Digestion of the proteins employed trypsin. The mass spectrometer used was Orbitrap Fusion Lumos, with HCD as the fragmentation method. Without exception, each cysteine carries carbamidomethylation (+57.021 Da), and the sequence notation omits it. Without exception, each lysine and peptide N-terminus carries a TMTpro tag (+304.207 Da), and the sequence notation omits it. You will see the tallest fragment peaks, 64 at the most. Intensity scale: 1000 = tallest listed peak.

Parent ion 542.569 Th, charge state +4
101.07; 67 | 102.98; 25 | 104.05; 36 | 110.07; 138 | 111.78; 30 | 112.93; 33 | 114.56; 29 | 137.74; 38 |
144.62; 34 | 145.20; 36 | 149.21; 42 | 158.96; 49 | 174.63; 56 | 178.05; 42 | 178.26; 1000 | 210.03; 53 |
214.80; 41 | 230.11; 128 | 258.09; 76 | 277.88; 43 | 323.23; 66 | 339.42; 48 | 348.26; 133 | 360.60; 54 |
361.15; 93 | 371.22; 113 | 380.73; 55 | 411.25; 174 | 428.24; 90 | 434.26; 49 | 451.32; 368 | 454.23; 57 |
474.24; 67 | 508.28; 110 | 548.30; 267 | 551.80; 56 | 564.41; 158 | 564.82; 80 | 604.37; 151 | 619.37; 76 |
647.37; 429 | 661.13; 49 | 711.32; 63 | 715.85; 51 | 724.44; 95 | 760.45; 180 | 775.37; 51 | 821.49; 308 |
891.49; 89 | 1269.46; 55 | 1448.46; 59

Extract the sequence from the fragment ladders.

The neutral mass of the precursor (m/z 542.569, 4+) is 2166.247 Da.

y-ion ladder, read starting at the C-terminus, from H2O plus a proton (19.018):
y1 451.32: +432.30 = K(+304.21)
y2 564.41: +113.09 = L/I
y3 724.44: +160.03 = C(+57.02)
y4 821.49: +97.05 = P
How far from the last y ion to MH+? 1345.76 = a gap, left open

b series | from N-terminus | start H+ (1.007):
b1 434.26: +433.25 = E with the terminal +304.21
b2 548.30: +114.04 = N
b3 647.37: +99.07 = V
b4 760.45: +113.08 = L/I
b5 891.49: +131.04 = M

Given the precursor mass, the b ion at 891.49 and the y ion at 821.49 break bonds that are 455.28 apart: a gap, left open

Putting the steps together: ENVLM[455.28 Da]PCLK. This is not a full sequence. Read L as L or I.

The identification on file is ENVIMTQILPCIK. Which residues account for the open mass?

The gap of 455.28 is TQIL, calculated 455.274.
Calculated mass 2166.240 Da; observed 2166.247 Da.

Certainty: near certain
Matched peaks:
m/z 647.37: b3
m/z 451.32: y1
m/z 821.49: y4
m/z 548.30: b2
m/z 760.45: b4
m/z 411.25: y4++
m/z 564.41: y2
m/z 724.44: y3
m/z 361.15: internal-MTQ
m/z 891.49: b5
m/z 619.37: a3
m/z 474.24: internal-IMTQ
m/z 101.07: Imm-Q
m/z 434.26: b1
m/z 104.05: Imm-M